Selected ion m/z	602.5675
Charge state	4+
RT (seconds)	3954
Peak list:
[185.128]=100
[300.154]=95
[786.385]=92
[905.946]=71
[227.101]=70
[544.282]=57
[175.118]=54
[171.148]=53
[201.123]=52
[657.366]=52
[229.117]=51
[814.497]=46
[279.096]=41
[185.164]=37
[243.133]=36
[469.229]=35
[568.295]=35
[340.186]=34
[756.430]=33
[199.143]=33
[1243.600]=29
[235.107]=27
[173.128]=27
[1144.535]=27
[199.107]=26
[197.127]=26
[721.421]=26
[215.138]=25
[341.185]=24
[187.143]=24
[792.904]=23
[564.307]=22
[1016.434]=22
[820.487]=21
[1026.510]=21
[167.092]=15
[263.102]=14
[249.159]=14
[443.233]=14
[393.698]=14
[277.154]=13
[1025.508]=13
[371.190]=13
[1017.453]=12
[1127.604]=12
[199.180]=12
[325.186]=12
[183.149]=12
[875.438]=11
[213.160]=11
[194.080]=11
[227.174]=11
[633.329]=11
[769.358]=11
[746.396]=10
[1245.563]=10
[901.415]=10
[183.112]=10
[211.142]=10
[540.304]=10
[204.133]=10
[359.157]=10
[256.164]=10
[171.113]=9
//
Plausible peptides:
  AIADLLPEIEVVKDDPFNSH[+57.0215]K 0.70
Fragment annotation: y6 = 786.39; y6^2+ = 393.70; y7 = 901.42; y8 = 1016.43; y9 = 1144.54; y10 = 1243.60; y13^2+ = 792.90; y15^2+ = 905.95; b2 = 185.13; b3 = 256.16; b4 = 371.19; y6-NH3 = 769.36; b19-NH3^2+ = 1025.51; internal IAD = 300.15; internal LPE = 340.19; internal KDD = 359.16; internal PEIE = 469.23; internal PEIEV = 568.30

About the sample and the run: The sample originates from Phaeodactylum tricornutum. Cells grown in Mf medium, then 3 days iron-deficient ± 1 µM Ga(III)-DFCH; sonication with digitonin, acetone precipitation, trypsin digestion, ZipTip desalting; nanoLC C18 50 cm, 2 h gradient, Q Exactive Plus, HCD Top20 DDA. Sample details: material: cells. Enzymatic digestion was performed using trypsin. Mass spectrometer: Q Exactive Plus.